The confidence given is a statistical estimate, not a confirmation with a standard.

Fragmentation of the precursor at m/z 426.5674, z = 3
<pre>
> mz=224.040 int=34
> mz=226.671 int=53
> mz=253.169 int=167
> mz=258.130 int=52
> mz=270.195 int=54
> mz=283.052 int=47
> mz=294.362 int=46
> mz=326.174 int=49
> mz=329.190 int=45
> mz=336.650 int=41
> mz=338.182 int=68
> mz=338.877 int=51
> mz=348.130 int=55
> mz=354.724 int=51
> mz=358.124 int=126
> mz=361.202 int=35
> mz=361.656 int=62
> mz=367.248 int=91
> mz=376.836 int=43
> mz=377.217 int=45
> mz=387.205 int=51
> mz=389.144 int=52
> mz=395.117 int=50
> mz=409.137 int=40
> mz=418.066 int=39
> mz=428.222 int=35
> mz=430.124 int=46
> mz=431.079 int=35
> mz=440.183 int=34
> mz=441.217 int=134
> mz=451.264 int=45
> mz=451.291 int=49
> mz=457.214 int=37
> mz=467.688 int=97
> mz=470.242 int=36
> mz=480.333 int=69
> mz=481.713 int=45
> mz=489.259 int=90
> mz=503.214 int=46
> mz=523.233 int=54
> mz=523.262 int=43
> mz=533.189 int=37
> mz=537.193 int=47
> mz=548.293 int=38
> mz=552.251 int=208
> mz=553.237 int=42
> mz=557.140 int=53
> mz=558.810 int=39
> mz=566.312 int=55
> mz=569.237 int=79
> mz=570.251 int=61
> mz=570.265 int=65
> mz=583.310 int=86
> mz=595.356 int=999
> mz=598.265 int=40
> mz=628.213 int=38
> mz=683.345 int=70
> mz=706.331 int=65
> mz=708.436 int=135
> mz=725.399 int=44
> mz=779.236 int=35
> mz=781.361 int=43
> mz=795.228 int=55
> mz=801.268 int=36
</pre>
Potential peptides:
1. LRPLDIEFM(+15.99)K [50%]
2. LRPLDLEFM(+15.99)K [50%]
Observed mass: 1276.680 Da
Matched peaks, assuming the first: 253.169 is b2-NH3 | 270.195 is b2 | 326.174 is internal-PLD | 354.724 is b6++ | 367.248 is b3 | 377.217 is y3-CH4SO | 441.217 is y3 | 480.333 is b4 | 552.251 is y4-H2O | 553.237 is y4-NH3 | 570.265 is y4 | 595.356 is b5 | 683.345 is y5 | 708.436 is b6

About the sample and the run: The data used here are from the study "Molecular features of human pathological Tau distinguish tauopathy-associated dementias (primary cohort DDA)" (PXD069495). Biological source: Homo sapiens. Experimental condition: material: cerebral cortex; clinical group: chronic traumatic encephalopathy; extract: sarkosyl-insoluble fraction. Digestion enzyme: trypsin. MS/MS acquired on timsTOF Pro.